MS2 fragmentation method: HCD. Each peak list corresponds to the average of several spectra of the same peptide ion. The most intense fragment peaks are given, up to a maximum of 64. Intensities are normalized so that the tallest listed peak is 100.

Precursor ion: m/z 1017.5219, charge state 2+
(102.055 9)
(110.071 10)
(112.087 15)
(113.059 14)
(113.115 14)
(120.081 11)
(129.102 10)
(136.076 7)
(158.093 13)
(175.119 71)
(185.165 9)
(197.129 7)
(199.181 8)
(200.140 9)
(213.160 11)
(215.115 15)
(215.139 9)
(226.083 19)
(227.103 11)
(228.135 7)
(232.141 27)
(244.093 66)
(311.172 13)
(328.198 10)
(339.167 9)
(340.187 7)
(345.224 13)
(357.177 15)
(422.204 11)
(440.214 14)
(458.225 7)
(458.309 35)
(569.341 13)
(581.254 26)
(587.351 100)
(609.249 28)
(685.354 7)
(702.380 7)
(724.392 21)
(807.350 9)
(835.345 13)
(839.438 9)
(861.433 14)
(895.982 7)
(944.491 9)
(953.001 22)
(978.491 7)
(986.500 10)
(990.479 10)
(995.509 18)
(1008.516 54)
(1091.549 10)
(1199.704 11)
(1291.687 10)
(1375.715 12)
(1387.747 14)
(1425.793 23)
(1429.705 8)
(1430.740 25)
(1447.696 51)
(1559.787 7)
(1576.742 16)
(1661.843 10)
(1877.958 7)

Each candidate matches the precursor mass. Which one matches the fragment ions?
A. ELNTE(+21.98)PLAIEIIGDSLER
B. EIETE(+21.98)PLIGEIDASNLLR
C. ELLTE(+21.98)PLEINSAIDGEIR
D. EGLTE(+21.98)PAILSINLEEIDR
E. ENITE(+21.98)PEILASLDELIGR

Choose E, ENITE(+21.98)PEILASLDELIGR. In terms of matched b and y ions, the counts are 7 for A, 2 for B, 3 for C, 2 for D and 18 for E.

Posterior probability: 0.99
Annotation: 587.351 = y5, 175.119 = y1, 244.093 = b2, 1008.516 = p-H2O 2+, 1447.696 = b13, 458.309 = y4, 609.249 = b5, 232.141 = y2, 581.254 = a5, 1425.793 = y13, 953.001 = y17 2+, 226.083 = b2-H2O, 1576.742 = b14, 215.115 = y2-NH3, 357.177 = b3, 112.087 = imm(R-NH3), 440.214 = b4-H2O, 569.341 = y5-H2O, 158.093 = y1-NH3, 345.224 = y3, 835.345 = b7, 1199.704 = y11, 227.103 = PE internal, 328.198 = y3-NH3, 200.140 = NI-CO internal, 215.139 = IT internal, 807.350 = a7, 339.167 = b3-H2O, 839.438 = y15 2+, 944.491 = y17-NH3 2+, 102.055 = a1, 228.135 = NI internal, 685.354 = y6-NH3, 340.187 = PEI internal, 1559.787 = y14-NH3, 702.380 = y6, 197.129 = IT-H2O internal, 895.982 = y16 2+, 458.225 = b4